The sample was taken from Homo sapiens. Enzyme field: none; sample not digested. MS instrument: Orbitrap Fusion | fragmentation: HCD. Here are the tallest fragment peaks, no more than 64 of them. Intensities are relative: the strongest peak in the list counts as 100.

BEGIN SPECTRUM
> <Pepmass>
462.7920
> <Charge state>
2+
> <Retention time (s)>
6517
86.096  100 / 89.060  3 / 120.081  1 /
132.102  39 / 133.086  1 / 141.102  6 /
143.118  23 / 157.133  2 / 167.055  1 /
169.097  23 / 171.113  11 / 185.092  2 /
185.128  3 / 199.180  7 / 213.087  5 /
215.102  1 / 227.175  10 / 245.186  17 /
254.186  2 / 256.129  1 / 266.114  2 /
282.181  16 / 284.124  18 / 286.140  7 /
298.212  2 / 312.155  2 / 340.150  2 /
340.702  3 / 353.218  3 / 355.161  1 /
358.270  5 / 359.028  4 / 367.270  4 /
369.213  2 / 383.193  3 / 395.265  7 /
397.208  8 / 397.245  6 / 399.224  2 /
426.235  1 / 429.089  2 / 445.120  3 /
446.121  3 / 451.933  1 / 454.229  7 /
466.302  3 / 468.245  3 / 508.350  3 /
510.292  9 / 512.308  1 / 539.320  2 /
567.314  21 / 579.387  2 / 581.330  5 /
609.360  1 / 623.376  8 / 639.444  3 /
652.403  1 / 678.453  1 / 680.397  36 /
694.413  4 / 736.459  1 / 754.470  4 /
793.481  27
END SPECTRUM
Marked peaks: 86.096 imm L/I | 132.102 y1 | 141.102 int PA-CO | 143.118 a2 | 157.133 int AI-CO | 169.097 int PA | 171.113 b2 | 185.092 int DP-CO | 185.128 int AI | 213.087 int DP | 215.102 int VD | 227.175 y2-H2O | 245.186 y2 | 282.181 int PAI | 284.124 int DPA | 286.140 b3 | 298.212 int AIL | 312.155 int VDP | 358.270 y3 | 383.193 b4 | 395.265 int PAIL | 397.208 int DPAI | 426.235 a5 | 454.229 b5 | 508.350 int PAILL | 539.320 a6 | 567.314 b6 | 639.444 y6 | 652.403 a7 | 680.397 b7 | 736.459 y7-H2O | 754.470 y7 | 793.481 b8
ID: AVDPAILLI (very strong)
Formula: C44H77N9O12 | Monoisotopic mass: 923.5692 Da | Precursor mass error: +0.3 ppm | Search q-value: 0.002 | Taxon: Homo sapiens